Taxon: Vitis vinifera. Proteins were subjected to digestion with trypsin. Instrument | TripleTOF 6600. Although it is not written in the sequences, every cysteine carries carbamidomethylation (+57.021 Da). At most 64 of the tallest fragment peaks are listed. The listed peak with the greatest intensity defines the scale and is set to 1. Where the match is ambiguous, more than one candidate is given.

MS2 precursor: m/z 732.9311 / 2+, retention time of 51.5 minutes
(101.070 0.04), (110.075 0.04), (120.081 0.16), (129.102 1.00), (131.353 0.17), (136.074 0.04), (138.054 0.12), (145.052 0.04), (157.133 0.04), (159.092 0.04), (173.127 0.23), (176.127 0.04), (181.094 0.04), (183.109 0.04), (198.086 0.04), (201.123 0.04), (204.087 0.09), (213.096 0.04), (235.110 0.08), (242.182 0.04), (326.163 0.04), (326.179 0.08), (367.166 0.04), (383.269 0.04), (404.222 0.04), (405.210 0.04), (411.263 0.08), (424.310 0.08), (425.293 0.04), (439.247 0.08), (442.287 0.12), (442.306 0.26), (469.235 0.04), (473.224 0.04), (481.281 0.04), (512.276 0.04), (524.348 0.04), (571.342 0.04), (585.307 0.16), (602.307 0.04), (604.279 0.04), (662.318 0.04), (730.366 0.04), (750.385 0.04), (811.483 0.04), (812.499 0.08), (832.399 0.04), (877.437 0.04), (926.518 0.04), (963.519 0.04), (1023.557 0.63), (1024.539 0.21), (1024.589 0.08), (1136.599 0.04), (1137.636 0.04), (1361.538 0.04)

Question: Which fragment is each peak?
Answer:
y4 585.307
y6 811.483
y7 926.518
y8 1023.557
y8^2 512.276
y9 1136.599
b2 201.123
b4 442.306
y1-H2O 129.102
y3-NH3 405.210
b2-H2O 183.109
b4-H2O 424.310
b4-NH3 425.293
a2 173.127
internal IPD 326.179
imm(Q) 101.070
imm(F) 120.081
imm(Y) 136.074

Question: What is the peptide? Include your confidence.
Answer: SIKIPDLIYQFK
Posterior probability: 99%

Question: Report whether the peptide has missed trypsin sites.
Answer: 1, namely after K3.